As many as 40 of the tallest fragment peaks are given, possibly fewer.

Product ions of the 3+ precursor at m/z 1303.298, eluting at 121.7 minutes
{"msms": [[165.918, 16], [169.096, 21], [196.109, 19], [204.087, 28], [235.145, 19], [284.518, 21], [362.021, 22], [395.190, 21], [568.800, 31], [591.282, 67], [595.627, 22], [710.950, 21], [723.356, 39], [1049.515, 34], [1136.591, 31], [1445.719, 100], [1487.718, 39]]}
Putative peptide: GC(cam)FAC(cam)VSKPPALQAPAAPAPEPSASPPMAPTLFPMESK
Estimated confidence: 0.60
Alternatives: anything else - 0.40
Peak identities:
169.10	internal PA
395.19	internal PAPE
591.28	y5
723.36	y13++
1445.72	y13
1487.72	b14

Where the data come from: The sample is from Homo sapiens. Recorded for this sample: material: retinal pigment epithelium, organelle-enriched fraction; clinical group: early AMD (Minnesota Grading System stage 2). Peptides were generated by digestion with trypsin. The mass spectrometer was Orbitrap Fusion Lumos.